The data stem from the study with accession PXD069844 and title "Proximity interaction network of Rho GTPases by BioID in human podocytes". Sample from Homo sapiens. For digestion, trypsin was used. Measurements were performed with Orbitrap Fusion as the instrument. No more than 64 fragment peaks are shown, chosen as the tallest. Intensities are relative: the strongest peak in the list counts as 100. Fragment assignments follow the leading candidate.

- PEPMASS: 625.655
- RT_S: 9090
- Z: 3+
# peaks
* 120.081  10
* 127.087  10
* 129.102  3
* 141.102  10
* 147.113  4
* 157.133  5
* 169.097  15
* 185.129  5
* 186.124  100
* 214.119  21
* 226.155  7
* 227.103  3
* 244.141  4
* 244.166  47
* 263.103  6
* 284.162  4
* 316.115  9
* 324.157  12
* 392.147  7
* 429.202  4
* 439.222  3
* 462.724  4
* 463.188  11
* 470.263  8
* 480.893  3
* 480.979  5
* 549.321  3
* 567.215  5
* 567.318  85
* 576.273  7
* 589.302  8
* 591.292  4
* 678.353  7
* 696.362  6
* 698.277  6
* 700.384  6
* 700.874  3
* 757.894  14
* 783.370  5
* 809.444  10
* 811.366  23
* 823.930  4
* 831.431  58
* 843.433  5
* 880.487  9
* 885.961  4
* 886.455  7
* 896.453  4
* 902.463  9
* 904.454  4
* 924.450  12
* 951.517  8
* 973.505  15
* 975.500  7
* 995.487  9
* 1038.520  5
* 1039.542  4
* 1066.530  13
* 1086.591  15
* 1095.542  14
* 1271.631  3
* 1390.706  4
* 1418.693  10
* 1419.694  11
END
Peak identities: 186.12 -> a2, 567.32 -> y5, 831.43 -> y15(2+), 244.17 -> y2, 811.37 -> b7, 214.12 -> b2, 757.89 -> y14(2+), 1066.53 -> b10, 924.45 -> b8, 324.16 -> int. EPP, 120.08 -> F immonium, 809.44 -> y7, 880.49 -> y8, 995.49 -> b9, 470.26 -> y4, 951.52 -> y9, 226.16 -> y2-H2O, 678.35 -> y6-H2O, 696.36 -> y6, 700.38 -> y13(2+), 698.28 -> b6, 263.10 -> int. FD, 157.13 -> int. AI-CO, 185.13 -> int. AI, 783.37 -> a7, 284.16 -> y5(2+), 896.45 -> a8, 147.11 -> y1, 227.10 -> int. EP, 129.10 -> y1-H2O
Interpretation: NVFDEAILAALEPPEPK, carrying a sodium ion in place of a proton (+21.982 Da) at an undetermined site [90%]
Source protein: Cell division control protein 42 homolog (CDC42, P60953)
Taxon: Homo sapiens